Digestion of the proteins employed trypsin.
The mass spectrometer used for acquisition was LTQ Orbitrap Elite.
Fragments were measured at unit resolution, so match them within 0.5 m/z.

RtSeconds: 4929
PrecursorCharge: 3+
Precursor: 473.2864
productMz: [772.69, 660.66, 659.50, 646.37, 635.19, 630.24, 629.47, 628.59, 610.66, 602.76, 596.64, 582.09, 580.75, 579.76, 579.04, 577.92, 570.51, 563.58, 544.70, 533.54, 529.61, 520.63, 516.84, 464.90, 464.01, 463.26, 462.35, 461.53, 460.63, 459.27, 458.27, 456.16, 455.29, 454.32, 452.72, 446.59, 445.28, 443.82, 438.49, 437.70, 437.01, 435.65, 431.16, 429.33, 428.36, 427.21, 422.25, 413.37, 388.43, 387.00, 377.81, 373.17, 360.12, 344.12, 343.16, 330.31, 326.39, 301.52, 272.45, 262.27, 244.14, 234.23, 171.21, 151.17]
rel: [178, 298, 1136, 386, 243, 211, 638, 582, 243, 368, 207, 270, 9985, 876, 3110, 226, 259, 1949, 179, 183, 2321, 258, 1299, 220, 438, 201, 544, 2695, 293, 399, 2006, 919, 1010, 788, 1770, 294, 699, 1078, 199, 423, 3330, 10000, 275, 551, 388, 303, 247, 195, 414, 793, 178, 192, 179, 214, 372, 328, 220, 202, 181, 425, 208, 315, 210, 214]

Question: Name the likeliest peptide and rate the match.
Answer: C(cam)TVLTALGTILKK [very high]

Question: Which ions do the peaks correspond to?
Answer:
y11²⁺	579.04
y10²⁺	529.61
b11-H2O²⁺	563.58
y6	659.50
y12²⁺	629.47
y3	388.43
b6	646.37
b3-H2O	343.16
y6²⁺	330.31
y6+i	660.66
y8²⁺	422.25

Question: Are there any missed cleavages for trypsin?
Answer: Number missed: 1, directly after K12.

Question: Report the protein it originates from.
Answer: Myoglobin (Mb, P04247), residues 67 to 79.

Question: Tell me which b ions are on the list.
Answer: b6.